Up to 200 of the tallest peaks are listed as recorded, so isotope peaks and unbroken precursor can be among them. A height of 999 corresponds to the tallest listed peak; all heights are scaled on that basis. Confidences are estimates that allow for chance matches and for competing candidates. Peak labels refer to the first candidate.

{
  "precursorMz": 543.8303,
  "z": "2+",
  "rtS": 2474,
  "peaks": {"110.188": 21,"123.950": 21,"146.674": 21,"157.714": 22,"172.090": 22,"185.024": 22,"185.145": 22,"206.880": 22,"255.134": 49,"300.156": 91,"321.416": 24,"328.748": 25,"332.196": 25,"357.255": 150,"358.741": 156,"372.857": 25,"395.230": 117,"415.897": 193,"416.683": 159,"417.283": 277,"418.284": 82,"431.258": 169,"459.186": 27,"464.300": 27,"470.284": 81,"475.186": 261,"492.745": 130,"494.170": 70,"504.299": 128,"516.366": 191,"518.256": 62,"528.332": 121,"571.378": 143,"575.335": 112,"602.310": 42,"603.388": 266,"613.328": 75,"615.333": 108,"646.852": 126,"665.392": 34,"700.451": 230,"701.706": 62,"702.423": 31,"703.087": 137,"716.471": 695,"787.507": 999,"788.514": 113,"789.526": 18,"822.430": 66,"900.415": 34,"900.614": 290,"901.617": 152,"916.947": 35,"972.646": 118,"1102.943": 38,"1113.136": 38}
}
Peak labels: 603.388: y5, 716.471: y6 +L, 358.741: y6²⁺, 787.507: y7 +A, 300.156: b3 +GIE, 788.514: y7+i
Match: GIEALKQVTK
Confidence in the match: 90%
Elemental formula: C48H87N13O15
Monoisotopic mass: 1085.6445 Da
Bonds covered: 3 of 9
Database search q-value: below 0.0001
Protein match: tRNA dimethylallyltransferase (TRIT1, Q9H3H1)
Position in protein: 310-319
Order taken from the database: G1-E3, K6-K10

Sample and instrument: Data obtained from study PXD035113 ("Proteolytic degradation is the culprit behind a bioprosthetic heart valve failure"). Source organism: Homo sapiens. The proteins had been digested by trypsin. Instrument: maXis.